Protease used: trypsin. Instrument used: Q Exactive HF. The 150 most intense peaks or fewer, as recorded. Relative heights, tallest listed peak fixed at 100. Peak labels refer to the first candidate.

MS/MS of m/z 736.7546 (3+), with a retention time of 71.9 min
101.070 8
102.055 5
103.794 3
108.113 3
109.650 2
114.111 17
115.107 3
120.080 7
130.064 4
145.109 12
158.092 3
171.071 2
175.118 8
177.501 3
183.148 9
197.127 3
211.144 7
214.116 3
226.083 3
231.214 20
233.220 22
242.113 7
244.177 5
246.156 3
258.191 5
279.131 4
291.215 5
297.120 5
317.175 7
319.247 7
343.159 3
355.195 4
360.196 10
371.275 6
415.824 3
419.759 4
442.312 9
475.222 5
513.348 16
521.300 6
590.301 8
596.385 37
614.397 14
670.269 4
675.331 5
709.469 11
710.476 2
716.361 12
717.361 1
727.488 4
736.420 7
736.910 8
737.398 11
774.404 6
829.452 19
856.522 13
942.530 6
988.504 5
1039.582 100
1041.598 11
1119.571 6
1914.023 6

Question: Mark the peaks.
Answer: 175.12: y1 | 246.16: y2 | 360.20: y3 | 475.22: y4 | 716.36: y6 | 829.45: y7 | 942.53: y8 | 1039.58: y9 | 258.19: b1 | 371.28: b2 | 442.31: b3 | 513.35: b4 | 614.40: b5 | 727.49: b6 | 856.52: b7 | 1041.60: b9 | 158.09: y1-NH3 | 596.39: b5-H2O | 709.47: b6-H2O | 183.15: PI-CO internal | 211.14: PI internal | 343.16: IDN internal | 101.07: immonium Q | 102.06: immonium E | 145.11: tag ion | 114.11: tag reporter | 115.11: tag reporter | 710.48: b6-H2O 13C | 717.36: y6 13C

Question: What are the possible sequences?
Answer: (itraq4)-IIAATIENAQPILQIDNAR 99%

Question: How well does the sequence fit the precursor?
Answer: Against the calculated m/z of 736.7538, the error is +1.1 ppm.

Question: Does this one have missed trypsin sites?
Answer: None present.

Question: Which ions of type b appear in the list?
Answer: b1, b2, b3, b4, b5, b6, b7 and b9.